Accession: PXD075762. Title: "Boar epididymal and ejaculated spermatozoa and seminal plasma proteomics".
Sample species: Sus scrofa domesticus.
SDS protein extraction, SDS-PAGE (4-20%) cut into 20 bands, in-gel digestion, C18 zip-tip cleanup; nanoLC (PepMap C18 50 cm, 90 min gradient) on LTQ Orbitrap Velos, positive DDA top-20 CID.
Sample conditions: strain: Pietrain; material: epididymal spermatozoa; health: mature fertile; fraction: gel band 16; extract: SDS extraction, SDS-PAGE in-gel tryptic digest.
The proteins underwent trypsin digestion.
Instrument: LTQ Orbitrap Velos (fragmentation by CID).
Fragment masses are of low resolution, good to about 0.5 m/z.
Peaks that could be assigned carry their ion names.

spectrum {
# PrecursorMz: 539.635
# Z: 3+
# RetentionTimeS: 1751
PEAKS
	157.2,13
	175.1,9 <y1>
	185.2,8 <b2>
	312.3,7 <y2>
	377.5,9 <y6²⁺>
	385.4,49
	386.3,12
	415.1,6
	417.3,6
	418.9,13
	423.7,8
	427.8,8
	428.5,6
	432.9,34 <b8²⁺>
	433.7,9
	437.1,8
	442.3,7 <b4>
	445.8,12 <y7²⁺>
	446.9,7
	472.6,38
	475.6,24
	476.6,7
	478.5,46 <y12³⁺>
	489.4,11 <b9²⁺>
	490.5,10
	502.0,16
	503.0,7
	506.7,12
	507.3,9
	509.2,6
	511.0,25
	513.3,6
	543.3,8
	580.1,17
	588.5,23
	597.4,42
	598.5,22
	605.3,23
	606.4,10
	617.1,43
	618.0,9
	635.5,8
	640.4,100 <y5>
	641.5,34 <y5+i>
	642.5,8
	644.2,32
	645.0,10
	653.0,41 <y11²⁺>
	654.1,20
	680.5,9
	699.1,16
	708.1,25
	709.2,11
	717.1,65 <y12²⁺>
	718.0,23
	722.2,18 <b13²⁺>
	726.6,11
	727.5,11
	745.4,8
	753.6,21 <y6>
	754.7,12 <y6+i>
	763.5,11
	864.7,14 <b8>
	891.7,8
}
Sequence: AIKELGDHITNLHR (almost certain)
Explained intensity: 39%
Cleavages seen: 8 of 13
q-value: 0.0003
Residues the ladder does not order: A1-I2, L5-D7, T10-L12